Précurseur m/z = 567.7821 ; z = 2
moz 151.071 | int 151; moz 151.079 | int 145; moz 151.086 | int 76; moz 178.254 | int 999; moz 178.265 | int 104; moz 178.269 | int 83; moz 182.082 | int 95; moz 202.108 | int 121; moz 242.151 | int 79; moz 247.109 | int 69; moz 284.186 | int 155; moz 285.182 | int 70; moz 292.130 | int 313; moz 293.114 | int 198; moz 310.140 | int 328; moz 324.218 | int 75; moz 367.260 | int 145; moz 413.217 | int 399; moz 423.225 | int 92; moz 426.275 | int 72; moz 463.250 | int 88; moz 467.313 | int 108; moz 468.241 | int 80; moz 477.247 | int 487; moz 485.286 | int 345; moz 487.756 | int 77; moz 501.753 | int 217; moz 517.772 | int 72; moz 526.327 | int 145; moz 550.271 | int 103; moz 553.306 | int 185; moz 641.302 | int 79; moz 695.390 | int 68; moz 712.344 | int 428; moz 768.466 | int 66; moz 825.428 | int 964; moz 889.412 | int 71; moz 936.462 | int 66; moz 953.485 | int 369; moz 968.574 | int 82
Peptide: QHIDFAIQY, probability 0.99
Modified residues: none
Calculated mass: 1133.5506 Da
Matched intensity: 51%
Source protein: GPN-loop GTPase 3 (GPN3, Q9UHW5)
Order not shown by the fragments: Q1-F5
Peak assignments:
182.082 y1
310.140 y2
423.225 y3
641.302 b5
712.344 b6
825.428 b7
413.217 b7²⁺
953.485 b8
477.247 b8²⁺
292.130 y2-H2O
293.114 y2-NH3
936.462 b8-NH3
468.241 b8-H2O²⁺
242.151 int(IQ)

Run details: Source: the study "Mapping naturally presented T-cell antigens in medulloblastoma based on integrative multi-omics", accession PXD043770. Sample organism: Homo sapiens. Sample details: material: brain tumor tissue; clinical group: medulloblastoma; extract: HLA class I immunoprecipitation (W6/32). Prep note: protease digestion skipped. The spectra come from Orbitrap Fusion Lumos, and fragmentation was by CID.